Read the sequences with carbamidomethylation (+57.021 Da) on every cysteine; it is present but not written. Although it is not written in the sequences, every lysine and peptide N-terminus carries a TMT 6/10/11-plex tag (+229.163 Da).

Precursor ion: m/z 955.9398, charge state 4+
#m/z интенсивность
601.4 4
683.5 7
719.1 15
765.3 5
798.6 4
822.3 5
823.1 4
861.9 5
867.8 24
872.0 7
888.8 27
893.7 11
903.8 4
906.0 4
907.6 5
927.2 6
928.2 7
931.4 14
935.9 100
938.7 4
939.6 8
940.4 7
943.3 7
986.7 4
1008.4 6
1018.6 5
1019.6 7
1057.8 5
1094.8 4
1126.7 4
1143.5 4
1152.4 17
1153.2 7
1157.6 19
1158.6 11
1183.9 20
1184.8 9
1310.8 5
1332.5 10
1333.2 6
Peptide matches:
1. LGLGIDEDDPTVDDTSAAVTEEM[Oxidation]PPLEGDDDTSR - 90%
Mods: oxidation on M23
Elemental formula: C154[13C]4H251N38[15N]O68S
Calculated monoisotopic mass: 3819.7207 Da
Matched intensity: 26%
Cleavages seen: 9 of 33
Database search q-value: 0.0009
Measured neutral mass: 3819.730 Da
Annotated peaks: y11++ 601.4 | b5 683.5 | y7 765.3 | b6 798.6 | b15++ 893.7 | y17++ 939.6 | y19++ 1018.6 | y21++ 1126.7 | b9 1157.6 | b9 13C 1158.6 | y22++ 1183.9 | b23++ 1310.8 | y25++ 1332.5

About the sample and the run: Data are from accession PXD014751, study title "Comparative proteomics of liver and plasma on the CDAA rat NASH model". Material from Rattus norvegicus was analysed. Sample details: strain: Han Wistar (RjHan:WI); time: 12 weeks on diet; diet: CDAA and CSAA animals mixed in one TMT plex. Digested with trypsin. Setup: Orbitrap Fusion Lumos, CID. Low-resolution MS/MS; allow 0.5 m/z on fragment masses.